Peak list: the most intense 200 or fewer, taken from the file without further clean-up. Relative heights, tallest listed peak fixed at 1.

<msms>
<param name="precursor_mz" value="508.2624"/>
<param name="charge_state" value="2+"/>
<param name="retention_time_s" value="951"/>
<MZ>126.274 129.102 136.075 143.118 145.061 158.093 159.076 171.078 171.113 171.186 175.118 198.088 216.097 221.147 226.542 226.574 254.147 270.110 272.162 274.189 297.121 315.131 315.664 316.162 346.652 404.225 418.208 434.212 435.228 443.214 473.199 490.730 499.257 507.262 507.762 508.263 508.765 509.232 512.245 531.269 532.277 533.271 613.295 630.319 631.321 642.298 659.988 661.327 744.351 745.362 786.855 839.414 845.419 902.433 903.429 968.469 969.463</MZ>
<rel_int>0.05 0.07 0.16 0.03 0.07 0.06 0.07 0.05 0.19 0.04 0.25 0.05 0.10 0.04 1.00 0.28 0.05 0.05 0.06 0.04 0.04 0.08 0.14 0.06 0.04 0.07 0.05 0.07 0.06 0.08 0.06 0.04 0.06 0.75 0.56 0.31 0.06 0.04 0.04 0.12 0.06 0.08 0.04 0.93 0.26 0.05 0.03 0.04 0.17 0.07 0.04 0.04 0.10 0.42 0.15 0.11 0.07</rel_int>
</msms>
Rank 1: IGTNPETQR (confident, 99%)
Theoretical neutral mass: 1014.5094 Da
Backbone bonds with an ion: 7 of 8
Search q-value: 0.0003
Protein: Acetate CoA-transferase subunit alpha (CBS1_00055, A0ABX5QPI7)
Position in protein: 76-84
Species: Fervidobacterium changbaicum
Measured neutral mass: 1014.510 Da
Cleavage: one end was not made by the enzyme
Order not shown by the fragments: T7-Q8
Matched peaks:
143.118 → a2
158.093 → y1-NH3
159.076 → int(GT)
171.113 → b2
175.118 → y1
198.088 → int(TN-H2O)
216.097 → int(TN)
254.147 → b3-H2O
272.162 → b3
315.664 → y5^2+
404.225 → y3
443.214 → y8-NH3^2+
499.257 → p-H2O^2+
508.263 → p^2+
508.765 → p^2+ iso1
533.271 → y4
613.295 → y5-NH3
630.319 → y5
631.321 → y5 iso1
744.351 → y6
845.419 → y7
902.433 → y8
903.429 → y8 iso1

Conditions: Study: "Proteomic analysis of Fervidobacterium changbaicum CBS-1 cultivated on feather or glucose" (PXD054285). The sample originates from Fervidobacterium changbaicum. Sample conditions: strain: CBS-1; genome: CP026721. The proteins had been digested by trypsin. Recorded on Orbitrap Exploris 480.